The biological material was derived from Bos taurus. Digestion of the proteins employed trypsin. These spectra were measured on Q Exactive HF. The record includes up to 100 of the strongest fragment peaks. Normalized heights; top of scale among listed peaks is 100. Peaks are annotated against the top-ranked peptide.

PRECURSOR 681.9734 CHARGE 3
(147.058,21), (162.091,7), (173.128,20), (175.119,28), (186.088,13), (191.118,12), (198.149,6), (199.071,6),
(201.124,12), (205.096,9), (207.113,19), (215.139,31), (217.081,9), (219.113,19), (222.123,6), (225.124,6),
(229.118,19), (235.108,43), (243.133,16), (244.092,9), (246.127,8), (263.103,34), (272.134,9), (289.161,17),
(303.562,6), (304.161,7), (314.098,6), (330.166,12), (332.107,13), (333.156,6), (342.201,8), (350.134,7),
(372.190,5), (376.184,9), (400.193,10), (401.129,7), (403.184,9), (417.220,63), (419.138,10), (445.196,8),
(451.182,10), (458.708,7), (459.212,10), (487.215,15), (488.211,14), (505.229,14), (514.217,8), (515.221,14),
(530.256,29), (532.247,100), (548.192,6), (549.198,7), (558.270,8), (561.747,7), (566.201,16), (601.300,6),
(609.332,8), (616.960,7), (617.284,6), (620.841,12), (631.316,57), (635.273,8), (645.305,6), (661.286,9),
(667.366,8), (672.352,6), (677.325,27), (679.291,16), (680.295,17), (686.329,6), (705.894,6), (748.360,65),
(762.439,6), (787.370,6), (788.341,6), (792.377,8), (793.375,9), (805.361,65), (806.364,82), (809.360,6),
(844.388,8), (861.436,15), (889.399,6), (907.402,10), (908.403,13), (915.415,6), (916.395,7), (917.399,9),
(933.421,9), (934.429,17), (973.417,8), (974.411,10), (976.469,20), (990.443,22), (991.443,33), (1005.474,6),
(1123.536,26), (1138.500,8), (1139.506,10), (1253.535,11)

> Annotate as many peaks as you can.
532.247 y4 | 805.361 y6 | 417.220 y3 | 631.316 y5 | 235.108 b2 | 175.119 y1 | 990.443 y8 | 207.113 a2 | 289.161 y2 | 679.291 b6 | 487.215 y8-NH3(2+) | 515.221 y4-NH3 | 332.107 int. DTD | 330.166 int. TDL | 907.402 b8 | 400.193 y3-NH3 | 451.182 b4 | 419.138 int. SDTD | 376.184 int. LDF | 272.134 y2-NH3 | 661.286 b6-H2O | 933.421 y7 | 403.184 y6(2+) | 973.417 y8-NH3 | 342.201 int. DLL | 792.377 b7 | 350.134 b3 | 916.395 y7-NH3 | 889.399 b8-H2O | 548.192 b5-H2O | 333.156 int. FGQ | 314.098 int. DTD-H2O | 915.415 y7-H2O | 788.341 y6-NH3

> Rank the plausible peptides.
{"FSDTDLLDFGQC(+71.04)VDQNR": "99%"}